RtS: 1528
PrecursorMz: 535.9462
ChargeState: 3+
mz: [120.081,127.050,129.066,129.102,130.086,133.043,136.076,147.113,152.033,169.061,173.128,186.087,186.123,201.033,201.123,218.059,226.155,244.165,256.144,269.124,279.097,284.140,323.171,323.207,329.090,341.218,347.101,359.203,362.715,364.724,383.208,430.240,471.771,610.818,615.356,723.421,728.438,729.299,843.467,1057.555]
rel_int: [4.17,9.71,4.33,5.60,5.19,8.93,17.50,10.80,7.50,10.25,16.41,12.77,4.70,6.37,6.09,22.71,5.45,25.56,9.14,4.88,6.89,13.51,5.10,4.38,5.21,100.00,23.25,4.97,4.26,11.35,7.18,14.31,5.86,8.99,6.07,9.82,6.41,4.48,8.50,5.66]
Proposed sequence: GQTVYDVDLK[+57.0215]ASPR
Confidence: strong, 90%
Could also be: none
Modifications: carbamidomethylation on K10
Theoretical neutral mass: 1604.8158 Da
Precursor error: +0.6 ppm
Intensity explained: 26%
Cleavages seen: 9 of 13
Stretches of unproven order: G1-Q2, T3-V4, S12-R14
Fragment annotation: y3 at 359.203, y4 at 430.240, y5 at 615.356, y6 at 728.438, y6++ at 364.724, y7 at 843.467, y8++ at 471.771, y9 at 1057.555, y10++ at 610.818, b2 at 186.087, b2-NH3 at 169.061, b3-H2O at 269.124, immonium Y at 136.076

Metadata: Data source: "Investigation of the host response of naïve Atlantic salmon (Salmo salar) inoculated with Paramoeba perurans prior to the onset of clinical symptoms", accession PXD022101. Organism of origin: Salmo salar. Sample details: material: blood serum. The protease here was trypsin. The instrument was Q Exactive, and the fragmentation method was HCD.